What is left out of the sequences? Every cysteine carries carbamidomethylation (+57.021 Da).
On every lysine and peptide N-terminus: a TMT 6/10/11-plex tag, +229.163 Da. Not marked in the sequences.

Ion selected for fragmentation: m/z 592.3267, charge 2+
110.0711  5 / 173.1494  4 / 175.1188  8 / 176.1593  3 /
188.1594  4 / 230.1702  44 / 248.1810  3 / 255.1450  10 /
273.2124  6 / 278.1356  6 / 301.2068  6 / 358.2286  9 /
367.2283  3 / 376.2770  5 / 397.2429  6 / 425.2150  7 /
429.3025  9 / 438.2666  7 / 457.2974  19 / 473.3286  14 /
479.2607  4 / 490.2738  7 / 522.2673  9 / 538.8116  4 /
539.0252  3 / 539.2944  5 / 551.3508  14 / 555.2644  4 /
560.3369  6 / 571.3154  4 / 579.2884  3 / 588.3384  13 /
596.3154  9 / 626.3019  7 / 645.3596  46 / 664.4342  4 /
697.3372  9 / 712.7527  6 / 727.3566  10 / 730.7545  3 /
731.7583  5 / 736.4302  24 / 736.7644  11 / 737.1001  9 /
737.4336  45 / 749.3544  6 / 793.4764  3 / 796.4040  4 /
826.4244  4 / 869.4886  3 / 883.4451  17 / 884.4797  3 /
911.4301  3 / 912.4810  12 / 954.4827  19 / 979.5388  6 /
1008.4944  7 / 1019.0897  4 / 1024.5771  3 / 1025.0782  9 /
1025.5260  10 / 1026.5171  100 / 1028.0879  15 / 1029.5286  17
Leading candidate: AGVMGPP(ox)GPR (0.98)
Calculated mass: 1182.6382 Da; Error: +0.5 ppm; Observed mass: 1182.639 Da
Peaks accounted for: 175.12 is y1 | 230.17 is intact tag | 255.15 is y2-NH3 | 273.21 is a1 | 301.21 is b1 | 358.23 is b2 | 425.22 is y4-NH3 | 429.30 is a3 | 457.30 is b3 | 522.27 is y5-NH3 | 539.29 is y5 | 579.29 is y6-NH3 | 588.34 is b4 | 596.32 is y6 | 645.36 is b5 | 727.36 is y7 | 826.42 is y8 | 883.45 is y9 | 912.48 is b8

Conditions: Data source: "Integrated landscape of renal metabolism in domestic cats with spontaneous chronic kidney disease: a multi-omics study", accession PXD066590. Sample species: Felis catus. Sample conditions: material: kidney medulla. Digestion of the proteins employed trypsin. Instrument | Orbitrap Fusion Lumos.